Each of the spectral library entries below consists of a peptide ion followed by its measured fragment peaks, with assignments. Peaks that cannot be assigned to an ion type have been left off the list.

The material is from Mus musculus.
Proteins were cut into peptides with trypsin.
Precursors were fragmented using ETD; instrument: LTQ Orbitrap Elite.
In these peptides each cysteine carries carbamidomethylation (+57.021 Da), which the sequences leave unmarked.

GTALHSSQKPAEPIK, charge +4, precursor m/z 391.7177
548.299|999 (c11++)
470.275|739 (z4)
717.889|642 (c14++)
534.794|587 (z10++)
497.282|505 (c5)
799.406|350 (c8)
383.733|283 (z7++)
603.321|265 (z11++)
131.094|216 (z1)
360.225|199 (c4)
491.281|191 (z9++)
659.865|189 (z12++)
695.389|172 (z13++)
671.352|169 (c7)
661.348|157 (c13++)
584.315|152 (c6)
497.608|149 (z14+++)
1069.593|130 (z10+H)
247.140|115 (c3)
147.112|114 (y1)
176.102|104 (c2)
1206.656|103 (z11+H)
Chance of being right: 99%

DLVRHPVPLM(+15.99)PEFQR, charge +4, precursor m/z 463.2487
846.948|999 (c14++)
159.100|874 (z1)
676.341|538 (y5)
501.314|532 (c4)
675.841|440 (z11++)
735.425|210 (c6)
558.786|177 (z9++)
434.228|177 (z3)
573.983|176 (z14+++ M+1)
522.818|166 (c9++)
1351.682|166 (z11+H)
287.159|164 (z2)
573.646|149 (z14+++)
807.359|144 (z6)
1117.567|139 (z9+H)
753.893|134 (z12++)
345.212|128 (c3)
368.217|118 (c6++)
782.921|108 (c13++)
644.865|107 (c11++)
709.387|101 (c12++)
563.267|101 (z4)
1116.561|85 (z9)
1044.637|83 (c9)
450.246|81 (y3)
1692.896|53 (c14)
Chance of being right: 99%